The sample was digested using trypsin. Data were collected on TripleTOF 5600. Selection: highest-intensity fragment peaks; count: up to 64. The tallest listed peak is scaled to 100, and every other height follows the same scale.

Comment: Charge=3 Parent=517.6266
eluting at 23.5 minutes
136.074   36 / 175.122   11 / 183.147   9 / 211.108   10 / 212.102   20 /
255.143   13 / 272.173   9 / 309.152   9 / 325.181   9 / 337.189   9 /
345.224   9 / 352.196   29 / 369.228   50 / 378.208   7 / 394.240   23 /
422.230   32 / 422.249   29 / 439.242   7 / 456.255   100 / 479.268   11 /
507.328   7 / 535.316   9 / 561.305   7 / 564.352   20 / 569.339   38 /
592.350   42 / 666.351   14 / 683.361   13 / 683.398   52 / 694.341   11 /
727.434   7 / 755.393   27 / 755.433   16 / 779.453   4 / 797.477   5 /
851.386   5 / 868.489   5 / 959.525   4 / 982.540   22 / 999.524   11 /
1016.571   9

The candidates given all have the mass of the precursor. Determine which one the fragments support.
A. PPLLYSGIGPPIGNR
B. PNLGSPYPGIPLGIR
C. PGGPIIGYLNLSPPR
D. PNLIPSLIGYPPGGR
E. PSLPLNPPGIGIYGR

Best fit: C

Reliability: 99%
Explained peaks:
- 272.17: y2
- 369.23: y3
- 456.26: y4
- 569.34: y5
- 959.53: y8
- 1016.57: y9
- 212.10: b3
- 309.15: b4
- 535.32: b6
- 592.35: b7
- 868.49: b9
- 982.54: b10
- 255.14: y2-17
- 352.20: y3-17
- 666.35: y6-17
- 779.45: y7-17
- 999.52: y9-17
- 507.33: a6
- 564.35: a7
- 136.07: Y immonium